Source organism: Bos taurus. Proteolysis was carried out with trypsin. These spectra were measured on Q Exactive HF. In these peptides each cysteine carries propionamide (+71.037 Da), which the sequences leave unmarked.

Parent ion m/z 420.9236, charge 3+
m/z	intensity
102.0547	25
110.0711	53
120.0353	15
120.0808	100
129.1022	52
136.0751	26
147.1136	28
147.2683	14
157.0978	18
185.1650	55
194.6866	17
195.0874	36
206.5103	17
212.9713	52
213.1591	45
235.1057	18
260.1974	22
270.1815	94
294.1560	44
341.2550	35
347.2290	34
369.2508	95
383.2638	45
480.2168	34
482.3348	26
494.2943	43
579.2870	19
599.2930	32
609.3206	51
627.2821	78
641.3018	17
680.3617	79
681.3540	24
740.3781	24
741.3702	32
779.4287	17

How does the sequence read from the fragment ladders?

Precursor (3+) at m/z 420.9236: neutral mass 1259.749 Da.

y ladder (C-terminus first), start = water + proton (19.018):
y1 147.1136: +128.0958 = K
y2 260.1974: +113.0838 = L/I
y3 347.2290: +87.0316 = S
y4 494.2943: +147.0653 = F
y5 609.3206: +115.0263 = D
y6 680.3617: +71.0411 = A
y7 779.4287: +99.0670 = V
End of the y ladder to MH+: 481.33 = residues left unassigned

b ions, from the N-terminus, starting at a proton (1.007):
b2 213.1591: +212.1518 = possibly L/I + V
b3 270.1815: +57.0224 = G
b4 369.2508: +99.0693 = V
b5 482.3348: +113.0840 = L/I

That gives [212.1518 Da]GVLVADFSLK; these steps do not settle the rest. L = Leu or Ile.

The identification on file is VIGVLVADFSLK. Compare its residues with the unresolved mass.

VI weighs 212.152, for the gap of 212.1518.
The whole peptide comes to 1259.749 Da, against 1259.749 measured.

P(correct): 99%
Labelled peaks:
120.08  imm. F
129.10  y1-H2O
147.11  y1
157.10  internal GV
185.17  a2
213.16  b2
235.11  internal FS
260.20  y2
270.18  b3
341.26  a4
347.23  y3
369.25  b4
383.26  internal IGVL
482.33  b5
494.29  y4
609.32  y5
680.36  y6
779.43  y7